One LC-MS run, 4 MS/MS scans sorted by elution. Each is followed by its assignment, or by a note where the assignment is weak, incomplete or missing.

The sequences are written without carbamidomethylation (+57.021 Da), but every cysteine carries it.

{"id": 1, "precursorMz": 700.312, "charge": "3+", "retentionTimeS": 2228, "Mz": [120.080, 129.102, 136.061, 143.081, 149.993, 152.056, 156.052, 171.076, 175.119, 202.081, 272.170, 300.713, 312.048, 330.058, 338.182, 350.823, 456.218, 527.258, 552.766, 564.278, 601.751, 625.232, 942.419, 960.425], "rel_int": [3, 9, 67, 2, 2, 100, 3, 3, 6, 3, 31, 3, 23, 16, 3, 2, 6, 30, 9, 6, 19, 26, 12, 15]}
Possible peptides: unidentified

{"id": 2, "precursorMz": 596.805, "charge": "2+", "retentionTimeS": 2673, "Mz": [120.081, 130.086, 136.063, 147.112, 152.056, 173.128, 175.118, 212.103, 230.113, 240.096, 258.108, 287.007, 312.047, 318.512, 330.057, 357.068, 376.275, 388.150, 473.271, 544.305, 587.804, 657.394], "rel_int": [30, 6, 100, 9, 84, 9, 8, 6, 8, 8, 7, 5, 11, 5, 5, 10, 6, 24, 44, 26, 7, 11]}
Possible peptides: no peptide assigned

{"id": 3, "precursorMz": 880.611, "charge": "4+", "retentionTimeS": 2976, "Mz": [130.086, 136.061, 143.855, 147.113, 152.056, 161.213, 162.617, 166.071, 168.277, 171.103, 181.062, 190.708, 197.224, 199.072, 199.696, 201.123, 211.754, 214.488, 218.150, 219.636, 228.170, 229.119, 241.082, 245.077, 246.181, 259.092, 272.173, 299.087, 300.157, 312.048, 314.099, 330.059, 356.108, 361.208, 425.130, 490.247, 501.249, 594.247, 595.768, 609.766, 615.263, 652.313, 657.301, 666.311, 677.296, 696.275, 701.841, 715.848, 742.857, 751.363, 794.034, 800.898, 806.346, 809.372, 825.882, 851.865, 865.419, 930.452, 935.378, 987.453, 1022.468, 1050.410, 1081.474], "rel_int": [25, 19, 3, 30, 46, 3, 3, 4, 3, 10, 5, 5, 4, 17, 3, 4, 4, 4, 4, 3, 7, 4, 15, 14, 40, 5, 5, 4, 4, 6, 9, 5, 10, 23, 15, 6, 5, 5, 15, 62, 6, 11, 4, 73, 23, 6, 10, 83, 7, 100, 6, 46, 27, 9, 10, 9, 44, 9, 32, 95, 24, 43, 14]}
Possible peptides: none found

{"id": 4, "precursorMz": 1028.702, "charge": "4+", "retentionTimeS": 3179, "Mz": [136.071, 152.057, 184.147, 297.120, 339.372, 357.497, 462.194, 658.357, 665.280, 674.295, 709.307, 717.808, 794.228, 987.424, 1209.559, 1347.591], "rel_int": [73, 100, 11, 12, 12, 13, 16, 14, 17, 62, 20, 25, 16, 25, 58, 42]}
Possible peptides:
- [Gln->pyro-Glu]-QS[Phospho]PDHPTVGAGVLHITENGPTEVDYSPSDM[Oxidation]QDSSLSHK (possible)
- [Gln->pyro-Glu]-QSPDHPT[Phospho]VGAGVLHITENGPTEVDYSPSDM[Oxidation]QDSSLSHK (unlikely)
- [Gln->pyro-Glu]-QSPDHPTVGAGVLHIT[Phospho]ENGPTEVDYSPSDM[Oxidation]QDSSLSHK (unlikely)
Localization is not certain.
Fragment matches for the first candidate:
658.357 y6
665.280 y12-H2O++
674.295 y12++
709.307 y13-NH3++
717.808 y13++
987.424 b19++
1347.591 y12

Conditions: Taxonomy: Homo sapiens. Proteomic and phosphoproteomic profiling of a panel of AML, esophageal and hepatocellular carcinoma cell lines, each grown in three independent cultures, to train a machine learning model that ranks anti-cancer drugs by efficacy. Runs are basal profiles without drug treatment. The sample: material: cancer cell line. The digest was prepared with trypsin. The spectra were recorded on Q Exactive Plus.